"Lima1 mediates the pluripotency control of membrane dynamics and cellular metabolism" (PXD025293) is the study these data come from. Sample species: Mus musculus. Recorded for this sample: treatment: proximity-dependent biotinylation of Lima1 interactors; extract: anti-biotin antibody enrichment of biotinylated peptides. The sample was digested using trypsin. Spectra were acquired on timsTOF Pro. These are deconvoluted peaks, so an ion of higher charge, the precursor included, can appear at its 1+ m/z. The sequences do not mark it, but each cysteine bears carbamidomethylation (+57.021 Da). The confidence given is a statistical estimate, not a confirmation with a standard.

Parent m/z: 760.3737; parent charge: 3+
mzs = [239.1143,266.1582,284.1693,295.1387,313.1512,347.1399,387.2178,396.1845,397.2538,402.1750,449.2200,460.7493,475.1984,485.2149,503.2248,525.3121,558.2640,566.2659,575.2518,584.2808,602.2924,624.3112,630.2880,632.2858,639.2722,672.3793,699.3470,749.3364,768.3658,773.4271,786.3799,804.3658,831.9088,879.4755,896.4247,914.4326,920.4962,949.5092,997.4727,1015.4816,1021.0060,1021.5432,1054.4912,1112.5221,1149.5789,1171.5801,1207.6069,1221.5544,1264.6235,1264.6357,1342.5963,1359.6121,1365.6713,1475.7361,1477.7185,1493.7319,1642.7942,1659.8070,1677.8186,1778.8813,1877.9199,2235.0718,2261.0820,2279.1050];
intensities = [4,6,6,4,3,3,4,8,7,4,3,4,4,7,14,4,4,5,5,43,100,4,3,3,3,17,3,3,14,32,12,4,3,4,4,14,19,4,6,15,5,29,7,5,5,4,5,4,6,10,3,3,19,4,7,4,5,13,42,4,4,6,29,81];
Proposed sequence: HTYTVPSQTGGETFTFQIHK
Probability: 99%
Next best: none
PTMs: none; Elemental formula: C103H151N27O32; Theoretical neutral mass: 2278.1018 Da; Explained intensity: 82%; Bond coverage: 16 of 19; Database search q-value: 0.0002; Taxon: Mus musculus; Measured neutral mass: 2278.099 Da; Termini: one end was not made by the enzyme
Assigned peaks:
239.1143: b2
266.1582: y2-H2O
284.1693: y2
295.1387: int(PSQ-H2O)
313.1512: int(PSQ)
387.2178: y6++
397.2538: y3
402.1750: b3
460.7493: y7++
485.2149: b4-H2O
503.2248: b4
525.3121: y4
584.2808: b5-H2O
602.2924: b5
624.3112: y11-NH3++
672.3793: y5
699.3470: b6
768.3658: b7-H2O
773.4271: y6
786.3799: b7
804.3658: b15++
896.4247: b8-H2O
914.4326: b8
920.4962: y7
997.4727: b9-H2O
1015.4816: b9
1021.0060: y18++
1021.5432: y8
1054.4912: b10-H2O
1207.6069: y10
1264.6357: y11
1342.5963: b13-NH3
1359.6121: b13
1365.6713: y12
1475.7361: y13-H2O
1493.7319: y13
1659.8070: y15-H2O
1677.8186: y15
1877.9199: y17
2279.1050: parent